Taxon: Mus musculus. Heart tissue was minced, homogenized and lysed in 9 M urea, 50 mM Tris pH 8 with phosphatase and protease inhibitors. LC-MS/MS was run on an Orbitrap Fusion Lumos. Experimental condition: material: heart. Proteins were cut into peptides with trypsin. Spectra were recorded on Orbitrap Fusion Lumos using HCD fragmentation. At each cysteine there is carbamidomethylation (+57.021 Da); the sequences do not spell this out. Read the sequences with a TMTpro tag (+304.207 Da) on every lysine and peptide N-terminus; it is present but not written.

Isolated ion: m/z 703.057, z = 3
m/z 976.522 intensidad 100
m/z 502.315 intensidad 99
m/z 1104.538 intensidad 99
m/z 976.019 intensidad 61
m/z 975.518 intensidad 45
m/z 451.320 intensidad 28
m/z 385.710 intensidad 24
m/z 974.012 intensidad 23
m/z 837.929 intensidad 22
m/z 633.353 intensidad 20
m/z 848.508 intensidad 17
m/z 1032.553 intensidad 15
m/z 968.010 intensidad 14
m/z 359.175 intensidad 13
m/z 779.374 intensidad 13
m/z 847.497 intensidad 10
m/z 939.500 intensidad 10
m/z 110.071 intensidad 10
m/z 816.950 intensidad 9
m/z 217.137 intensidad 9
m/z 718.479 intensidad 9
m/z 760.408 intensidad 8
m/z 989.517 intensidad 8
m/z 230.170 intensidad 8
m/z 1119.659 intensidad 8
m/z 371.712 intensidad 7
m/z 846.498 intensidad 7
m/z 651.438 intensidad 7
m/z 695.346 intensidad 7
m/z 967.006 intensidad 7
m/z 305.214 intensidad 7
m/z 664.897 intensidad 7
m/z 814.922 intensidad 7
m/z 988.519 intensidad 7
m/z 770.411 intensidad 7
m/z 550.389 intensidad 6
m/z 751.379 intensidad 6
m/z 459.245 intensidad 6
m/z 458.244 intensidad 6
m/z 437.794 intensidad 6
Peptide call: DVNHFAPEELTVK
Confidence: good
Formula: C83[13C]14H153N19[15N]4O28 | Calculated mass: 2106.1607 Da | Matched intensity: 16% | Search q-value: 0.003 | Specificity: one end was not made by the enzyme
Fragment assignments:
451.320 → y(1)
385.710 → b(4)²⁺
633.353 → b(3)
110.071 → immonium H
1119.659 → y(7)
651.438 → y(3)
305.214 → intact tag
988.519 → b(6)
770.411 → b(4)
550.389 → y(2)
459.245 → b(5)²⁺